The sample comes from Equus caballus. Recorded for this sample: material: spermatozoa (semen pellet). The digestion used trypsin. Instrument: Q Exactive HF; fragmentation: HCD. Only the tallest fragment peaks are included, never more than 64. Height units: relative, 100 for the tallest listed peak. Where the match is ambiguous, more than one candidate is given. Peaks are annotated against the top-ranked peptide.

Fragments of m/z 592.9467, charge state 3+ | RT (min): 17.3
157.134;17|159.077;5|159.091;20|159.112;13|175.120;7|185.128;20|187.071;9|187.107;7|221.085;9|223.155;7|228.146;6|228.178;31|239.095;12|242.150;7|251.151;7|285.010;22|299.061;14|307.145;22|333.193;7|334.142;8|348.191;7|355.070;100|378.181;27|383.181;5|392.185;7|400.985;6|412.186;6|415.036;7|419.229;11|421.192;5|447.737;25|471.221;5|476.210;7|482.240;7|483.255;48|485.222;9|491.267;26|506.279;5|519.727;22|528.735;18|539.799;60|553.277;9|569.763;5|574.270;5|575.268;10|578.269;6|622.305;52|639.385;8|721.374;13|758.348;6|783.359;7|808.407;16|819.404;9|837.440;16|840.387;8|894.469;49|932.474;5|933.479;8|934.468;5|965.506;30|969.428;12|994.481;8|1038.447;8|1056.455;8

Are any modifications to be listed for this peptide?
Yes. Present: carbamidomethylation on C15.

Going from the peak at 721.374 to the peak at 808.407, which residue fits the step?
Peak-to-peak difference 87.033; matches serine (S), residue mass 87.032.

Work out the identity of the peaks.
y2 at 307.145, y3 at 378.181, b7-18^2 at 383.181, b7^2 at 392.185, b8-17^2 at 412.186, b9-18^2 at 476.210, b4 at 482.240, b9^2 at 485.222, y4 at 491.267, b10-18^2 at 519.727, b10^2 at 528.735, b5 at 553.277, b11-17^2 at 569.763, b11^2 at 578.269, y5 at 622.305, y6 at 721.374, b7 at 783.359, y7 at 808.407, b8 at 840.387, b9 at 969.428, y9 at 994.481, b10-18 at 1038.447, b10 at 1056.455

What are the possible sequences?
KSEHATEGESVMLAC[Carbamidomethyl]K
Confidence in the match: 99%

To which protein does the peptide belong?
Basigin (A0A3Q2GVR9), residues 136 to 151 (not unique: other genes encoding it, 1).